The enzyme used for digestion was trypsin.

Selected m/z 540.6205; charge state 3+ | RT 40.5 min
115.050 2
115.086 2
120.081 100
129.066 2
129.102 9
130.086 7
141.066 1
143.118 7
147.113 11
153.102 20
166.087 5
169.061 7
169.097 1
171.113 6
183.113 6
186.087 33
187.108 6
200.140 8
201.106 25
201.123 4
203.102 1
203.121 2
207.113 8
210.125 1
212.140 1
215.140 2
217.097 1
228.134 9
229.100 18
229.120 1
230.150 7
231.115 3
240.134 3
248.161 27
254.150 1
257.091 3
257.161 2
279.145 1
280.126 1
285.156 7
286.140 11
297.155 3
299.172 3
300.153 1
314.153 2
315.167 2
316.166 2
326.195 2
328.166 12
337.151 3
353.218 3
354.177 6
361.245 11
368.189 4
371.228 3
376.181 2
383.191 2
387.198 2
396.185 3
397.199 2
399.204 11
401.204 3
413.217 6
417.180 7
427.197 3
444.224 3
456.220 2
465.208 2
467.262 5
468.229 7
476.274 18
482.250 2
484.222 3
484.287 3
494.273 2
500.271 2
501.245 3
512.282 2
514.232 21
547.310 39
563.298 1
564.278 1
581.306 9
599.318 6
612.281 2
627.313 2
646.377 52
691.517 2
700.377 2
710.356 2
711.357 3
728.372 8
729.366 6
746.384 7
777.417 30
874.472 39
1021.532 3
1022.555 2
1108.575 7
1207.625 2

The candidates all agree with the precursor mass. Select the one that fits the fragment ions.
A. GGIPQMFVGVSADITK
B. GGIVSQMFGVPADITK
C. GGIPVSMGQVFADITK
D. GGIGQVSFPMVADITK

The answer is D.

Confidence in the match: confident
Annotation: 120.08 [imm(F)] | 646.38 [y6] | 874.47 [y8] | 547.31 [y5] | 186.09 [internal-GQ] | 777.42 [y7] | 248.16 [y2] | 201.11 [internal-PM-CO] | 514.23 [internal-PMVAD] | 229.10 [internal-PM] | 476.27 [y4] | 328.17 [internal-PMV] | 399.20 [internal-PMVA] | 286.14 [internal-VAD] | 147.11 [y1] | 361.25 [y3] | 129.10 [y1-H2O] | 228.13 [b3] | 581.31 [b7-H2O] | 728.37 [b8-H2O] | 200.14 [a3] | 746.38 [b8] | 285.16 [b4] | 143.12 [internal-GI-CO] | 417.18 [internal-MVAD] | 130.09 [y1-NH3] | 230.15 [y2-H2O] | 1108.58 [y10] | 599.32 [b7] | 171.11 [internal-GI] | 187.11 [internal-VS] | 413.22 [b5] | 201.12 [internal-DI-CO] | 297.16 [internal-QVS-H2O] | 401.20 [internal-ADIT] | 484.29 [a6] | 396.19 [b5-NH3] | 231.12 [internal-MV] | 299.17 [internal-IGQ] | 1021.53 [y9] | 627.31 [internal-PMVADI] | 257.16 [a4] | 512.28 [b6] | 215.14 [internal-IT] | 115.05 [b2] | 203.12 [internal-MV-CO] | 494.27 [b6-H2O] | 315.17 [internal-QVS] | 300.15 [internal-ADI] | 229.12 [internal-DI] | 210.13 [b3-H2O] | 169.10 [internal-VS-H2O]